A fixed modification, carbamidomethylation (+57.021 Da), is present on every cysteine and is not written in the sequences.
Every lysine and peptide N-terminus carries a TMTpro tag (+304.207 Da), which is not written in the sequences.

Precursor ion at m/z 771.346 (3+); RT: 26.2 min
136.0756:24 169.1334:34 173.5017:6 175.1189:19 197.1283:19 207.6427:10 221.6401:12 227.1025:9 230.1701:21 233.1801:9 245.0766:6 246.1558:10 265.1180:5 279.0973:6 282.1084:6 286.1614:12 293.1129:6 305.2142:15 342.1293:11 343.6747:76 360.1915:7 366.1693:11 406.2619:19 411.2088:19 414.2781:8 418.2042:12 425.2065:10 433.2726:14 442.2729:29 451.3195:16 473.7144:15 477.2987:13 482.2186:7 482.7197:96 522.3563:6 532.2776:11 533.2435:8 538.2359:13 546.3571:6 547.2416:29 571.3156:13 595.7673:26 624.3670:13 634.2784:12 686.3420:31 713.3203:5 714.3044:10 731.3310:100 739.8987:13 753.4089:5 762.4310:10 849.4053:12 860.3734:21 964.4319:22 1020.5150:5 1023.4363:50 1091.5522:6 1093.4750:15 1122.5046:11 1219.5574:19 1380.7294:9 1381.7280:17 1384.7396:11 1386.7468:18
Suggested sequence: HEDYDEPVYEPSENER
Probability: 99%
Chemical formula: C93[13C]7H143N23[15N]2O38; Theoretical neutral mass: 2311.0201 Da; Intensity explained: 74%; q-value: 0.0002; Residues whose order the peaks leave open: N14-E15
Fragment assignments:
- immonium Y, 136.0756
- int. PV-CO, 169.1334
- y1+, 175.1189
- int. PV, 197.1283
- b1++, 221.6401
- int. EP, 227.1025
- int. ED, 245.0766
- y4-H2O++, 265.1180
- int. DY, 279.0973
- b2++, 286.1614
- int. YE, 293.1129
- tag ion, 305.2142
- int. DEP, 342.1293
- b3++, 343.6747
- int. PVY, 360.1915
- y6++, 366.1693
- a1+, 414.2781
- y3+, 418.2042
- b4++, 425.2065
- b1+, 442.2729
- b5-H2O++, 473.7144
- b5++, 482.7197
- b6-H2O++, 538.2359
- y4+, 547.2416
- b2+, 571.3156
- b7++, 595.7673
- y5+, 634.2784
- b3+, 686.3420
- y6-H2O+, 713.3203
- y6-NH3+, 714.3044
- y6+, 731.3310
- b4+, 849.4053
- y7+, 860.3734
- b5+, 964.4319
- y8+, 1023.4363
- b6+, 1093.4750
- y9+, 1122.5046
- y10+, 1219.5574

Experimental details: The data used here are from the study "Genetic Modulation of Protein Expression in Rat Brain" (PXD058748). The specimen is from Rattus norvegicus. Recorded for this sample: material: whole brain. Protein digestion was performed with trypsin. The spectra come from Orbitrap Fusion, and fragmentation was by HCD.